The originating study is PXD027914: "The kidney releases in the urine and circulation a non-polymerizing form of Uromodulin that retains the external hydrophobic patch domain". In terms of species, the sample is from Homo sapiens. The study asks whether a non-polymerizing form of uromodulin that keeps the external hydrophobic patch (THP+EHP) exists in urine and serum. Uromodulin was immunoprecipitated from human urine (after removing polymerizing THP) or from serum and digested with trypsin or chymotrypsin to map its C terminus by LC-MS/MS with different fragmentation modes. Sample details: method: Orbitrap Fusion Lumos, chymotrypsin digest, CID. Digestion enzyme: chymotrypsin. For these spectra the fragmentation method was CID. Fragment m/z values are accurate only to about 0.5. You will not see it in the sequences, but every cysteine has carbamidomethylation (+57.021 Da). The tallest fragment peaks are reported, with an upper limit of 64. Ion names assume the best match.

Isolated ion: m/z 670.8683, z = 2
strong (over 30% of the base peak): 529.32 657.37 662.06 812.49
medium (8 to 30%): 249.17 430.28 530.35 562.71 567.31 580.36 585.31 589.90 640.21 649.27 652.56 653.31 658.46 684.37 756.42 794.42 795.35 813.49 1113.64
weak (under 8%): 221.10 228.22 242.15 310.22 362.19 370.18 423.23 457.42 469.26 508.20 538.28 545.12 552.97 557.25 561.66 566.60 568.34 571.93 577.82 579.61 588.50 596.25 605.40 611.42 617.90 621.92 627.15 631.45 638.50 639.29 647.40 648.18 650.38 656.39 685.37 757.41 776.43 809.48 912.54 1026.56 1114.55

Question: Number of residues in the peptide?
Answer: The peptide has 14 residues.

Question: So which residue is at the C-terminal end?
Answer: It is leucine or isoleucine (L/I).

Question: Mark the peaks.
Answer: y5 (529.32) | y6 (657.37) | y7 (756.42) | y9 (912.54) | y11 (1026.56) | y12 (1113.64) | b2 (228.22) | b7 (585.31) | b8 (684.37) | b9 (812.49) | y6-H2O (639.29) | b6-NH3 (469.26) | b7-H2O (567.31) | b9-H2O (794.42) | a8 (656.39) | p-H2O²⁺ (662.06) | y5 13C (530.35) | y6 13C (658.46) | b8 13C (685.37) | y7 13C (757.41) | b9 13C (813.49) | y12 13C (1114.55)

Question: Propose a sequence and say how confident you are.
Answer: VQSGGGVVQPGRSL
Match confidence: 0.99

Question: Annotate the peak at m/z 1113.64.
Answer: The peak at m/z 1113.64 is assigned to y12, which represents the last 12 residues (SGGGVVQPGRSL), charge 1+.

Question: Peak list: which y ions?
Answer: y5, y6, y7, y9, y11 and y12.

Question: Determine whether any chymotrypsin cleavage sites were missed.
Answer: The peptide contains none.